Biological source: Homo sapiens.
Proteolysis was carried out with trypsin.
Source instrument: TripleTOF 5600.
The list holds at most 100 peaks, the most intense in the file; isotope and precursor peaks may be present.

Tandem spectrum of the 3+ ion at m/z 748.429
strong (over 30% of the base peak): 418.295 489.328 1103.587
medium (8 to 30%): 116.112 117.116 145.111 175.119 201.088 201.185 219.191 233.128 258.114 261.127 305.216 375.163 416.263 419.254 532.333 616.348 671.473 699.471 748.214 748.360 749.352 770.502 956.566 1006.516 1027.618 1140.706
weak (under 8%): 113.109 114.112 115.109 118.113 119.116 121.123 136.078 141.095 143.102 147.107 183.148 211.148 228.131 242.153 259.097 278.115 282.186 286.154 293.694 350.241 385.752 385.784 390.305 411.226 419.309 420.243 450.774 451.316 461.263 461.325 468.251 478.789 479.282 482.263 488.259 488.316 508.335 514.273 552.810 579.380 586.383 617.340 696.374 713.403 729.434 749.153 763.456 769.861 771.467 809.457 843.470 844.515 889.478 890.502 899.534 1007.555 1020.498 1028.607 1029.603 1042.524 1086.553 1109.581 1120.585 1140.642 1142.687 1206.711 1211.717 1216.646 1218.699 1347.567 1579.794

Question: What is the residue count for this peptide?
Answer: 18 residues in total.

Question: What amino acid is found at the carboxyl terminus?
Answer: Arginine (R)

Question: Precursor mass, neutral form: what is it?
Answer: 2242.265 Da, i.e. (m/z − 1.00728) × 3.

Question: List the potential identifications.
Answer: (+304.21)-IAPLAEGALPYNLAELQR
Probability correct: 0.99

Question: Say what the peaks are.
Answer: 113.109 = reporter ion, 114.112 = reporter ion, 115.109 = reporter ion, 116.112 = reporter ion, 117.116 = reporter ion, 118.113 = reporter ion, 119.116 = reporter ion, 121.123 = reporter ion, 136.078 = Imm-Y, 175.119 = y1, 201.088 = int(AE), 278.115 = int(YN), 286.154 = y2-NH3, 390.305 = a1, 411.226 = int(PLAE), 416.263 = y3, 418.295 = b1, 489.328 = b2, 586.383 = b3, 616.348 = y5, 671.473 = a4, 699.471 = b4, 729.434 = y6, 770.502 = b5, 843.470 = y7, 899.534 = b6, 956.566 = b7, 1006.516 = y8, 1027.618 = b8, 1086.553 = y9-NH3, 1103.587 = y9, 1140.706 = b9, 1216.646 = y10